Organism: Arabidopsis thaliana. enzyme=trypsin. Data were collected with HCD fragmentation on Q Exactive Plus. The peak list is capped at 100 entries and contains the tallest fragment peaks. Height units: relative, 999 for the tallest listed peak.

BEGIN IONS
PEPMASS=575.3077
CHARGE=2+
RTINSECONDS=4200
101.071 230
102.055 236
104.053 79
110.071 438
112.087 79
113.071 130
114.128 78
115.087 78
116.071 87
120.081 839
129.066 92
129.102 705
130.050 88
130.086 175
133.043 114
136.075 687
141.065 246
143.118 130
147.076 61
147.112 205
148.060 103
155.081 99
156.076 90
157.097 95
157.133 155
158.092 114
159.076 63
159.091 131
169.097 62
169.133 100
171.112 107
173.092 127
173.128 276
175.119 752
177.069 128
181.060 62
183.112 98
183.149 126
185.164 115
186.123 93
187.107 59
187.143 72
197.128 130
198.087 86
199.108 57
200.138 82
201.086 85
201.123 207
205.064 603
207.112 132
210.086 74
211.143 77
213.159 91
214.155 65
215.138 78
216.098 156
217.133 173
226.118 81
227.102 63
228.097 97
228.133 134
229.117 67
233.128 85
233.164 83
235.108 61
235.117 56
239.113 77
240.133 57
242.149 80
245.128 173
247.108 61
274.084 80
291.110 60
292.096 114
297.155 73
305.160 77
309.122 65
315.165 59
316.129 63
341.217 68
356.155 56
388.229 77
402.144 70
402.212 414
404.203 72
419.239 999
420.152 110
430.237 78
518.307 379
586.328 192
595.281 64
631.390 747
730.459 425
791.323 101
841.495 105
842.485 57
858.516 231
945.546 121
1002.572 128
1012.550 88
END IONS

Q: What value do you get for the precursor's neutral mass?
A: (m/z − 1.00728) × 2 = 1148.601 Da.

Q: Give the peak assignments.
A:
| m/z | ion |
|---|---|
| 175.119 | y1 +R |
| 419.239 | y3 +PF |
| 518.307 | y4 +V |
| 631.390 | y5 +L |
| 730.459 | y6 +V |
| 858.516 | y7 +Q |
| 945.546 | y8 +S |
| 1002.572 | y9 +G |
| 205.064 | b2 +M(+15.99)G |
| 292.096 | b3 +S |
| 420.152 | b4 +Q |
| 158.092 | y1-NH3 |
| 305.160 | y2-NH3 |
| 402.212 | y3-NH3 |
| 841.495 | y7-NH3 |
| 141.065 | b2-CH4SO |
| 228.097 | b3-CH4SO |
| 274.084 | b3-H2O |
| 356.155 | b4-CH4SO |
| 402.144 | b4-H2O |
| 177.069 | a2 |
| 169.133 | internal-VP-CO |
| 185.164 | internal-VL-CO |
| 197.128 | internal-VP |
| 198.087 | internal-SQ-H2O |
| 200.138 | internal-QV-CO |
| 213.159 | internal-VL |
| 216.098 | internal-SQ |
| 217.133 | internal-PF-CO |
| 228.133 | internal-QV |
| 245.128 | internal-PF |
| 297.155 | internal-SQV-H2O |
| 315.165 | internal-SQV |
| 341.217 | internal-QVL |
| 101.071 | immonium Q |
| 104.053 | immonium M |
| 112.087 | immonium R-NH3 |
| 120.081 | immonium F |

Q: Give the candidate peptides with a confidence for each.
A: M(+15.99)GSQVLVPFR
Estimated confidence: high

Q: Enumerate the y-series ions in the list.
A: y1, y3, y4, y5, y6, y7, y8 and y9.

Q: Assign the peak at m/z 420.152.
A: m/z 420.152: b4, the first 4 residues (MGSQ), charge 1+.

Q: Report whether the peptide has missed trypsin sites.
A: No missed sites.

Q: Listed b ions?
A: b2, b3 and b4.